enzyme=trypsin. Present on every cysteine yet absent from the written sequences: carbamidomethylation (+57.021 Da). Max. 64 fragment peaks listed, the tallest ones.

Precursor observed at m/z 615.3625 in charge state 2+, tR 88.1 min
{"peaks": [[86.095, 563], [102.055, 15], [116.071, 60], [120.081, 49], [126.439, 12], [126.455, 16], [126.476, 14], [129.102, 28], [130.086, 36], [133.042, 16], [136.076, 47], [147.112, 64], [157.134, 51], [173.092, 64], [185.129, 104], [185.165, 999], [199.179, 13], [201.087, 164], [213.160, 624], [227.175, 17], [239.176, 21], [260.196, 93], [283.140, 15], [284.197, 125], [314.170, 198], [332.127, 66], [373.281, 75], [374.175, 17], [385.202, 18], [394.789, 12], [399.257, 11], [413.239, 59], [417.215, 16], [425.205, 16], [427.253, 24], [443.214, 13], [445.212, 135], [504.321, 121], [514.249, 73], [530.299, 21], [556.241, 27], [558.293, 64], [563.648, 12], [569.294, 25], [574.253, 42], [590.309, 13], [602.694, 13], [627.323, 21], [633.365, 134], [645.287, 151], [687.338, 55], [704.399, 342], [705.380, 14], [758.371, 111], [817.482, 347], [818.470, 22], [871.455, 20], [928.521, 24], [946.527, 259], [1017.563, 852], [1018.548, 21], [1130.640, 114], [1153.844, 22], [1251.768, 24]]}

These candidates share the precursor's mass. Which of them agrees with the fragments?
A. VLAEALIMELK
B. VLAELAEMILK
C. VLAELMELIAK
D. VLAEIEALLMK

B.

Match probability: 99%
Matched peaks:
86.10: imm. L/I
102.06: imm. E
129.10: y1-H2O
130.09: y1-NH3
147.11: y1
157.13: int LA-CO
173.09: int AE-CO
185.13: int LA
185.17: a2
199.18: int IL-CO
201.09: int AE
213.16: b2
227.18: int IL
260.20: y2
284.20: b3
314.17: int LAE
332.13: int AEM
373.28: y3
374.18: int EMI
413.24: b4
427.25: int LAEL
443.21: int ELAE
445.21: int LAEM
504.32: y4
633.37: y5
704.40: y6
817.48: y7
928.52: y8-H2O
946.53: y8
1017.56: y9
1130.64: y10